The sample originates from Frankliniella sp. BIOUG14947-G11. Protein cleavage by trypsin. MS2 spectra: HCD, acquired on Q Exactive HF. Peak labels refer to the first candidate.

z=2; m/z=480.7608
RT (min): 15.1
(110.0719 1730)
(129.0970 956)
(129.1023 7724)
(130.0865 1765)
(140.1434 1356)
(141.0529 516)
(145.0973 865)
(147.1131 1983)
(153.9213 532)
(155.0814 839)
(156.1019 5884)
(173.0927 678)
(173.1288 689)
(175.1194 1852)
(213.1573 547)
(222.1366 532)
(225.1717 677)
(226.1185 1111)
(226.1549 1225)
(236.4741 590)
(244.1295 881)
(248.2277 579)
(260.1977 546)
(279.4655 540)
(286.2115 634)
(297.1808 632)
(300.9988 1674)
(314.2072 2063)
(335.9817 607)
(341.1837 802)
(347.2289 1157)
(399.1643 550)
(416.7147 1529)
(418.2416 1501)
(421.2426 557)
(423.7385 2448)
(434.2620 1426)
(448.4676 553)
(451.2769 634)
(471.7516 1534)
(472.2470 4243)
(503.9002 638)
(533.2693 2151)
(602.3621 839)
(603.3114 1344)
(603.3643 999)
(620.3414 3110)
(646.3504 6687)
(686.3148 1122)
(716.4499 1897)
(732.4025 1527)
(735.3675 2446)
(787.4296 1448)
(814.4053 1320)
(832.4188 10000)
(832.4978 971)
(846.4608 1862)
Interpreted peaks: 129.1023 y1-H2O, 130.0865 y1-NH3, 147.1131 y1, 226.1549 b2, 341.1837 b3, 347.2289 y2, 399.1643 internal PDW, 416.7147 y6^2, 434.2620 y3, 471.7516 prec-H2O^2, 472.2470 prec-NH3^2, 603.3114 y4-NH3, 620.3414 y4, 686.3148 internal PDWSK[Lactyl], 735.3675 y5, 814.4053 b6, 832.4188 y6
Assignment: KPDWSK[Lactyl]K, probability 90%
Modifications: lactylation on K6
Precursor mass error: -0.6 ppm
Explained intensity: 45%
Bond coverage: 6 of 6
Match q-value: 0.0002
Order not shown by the fragments: none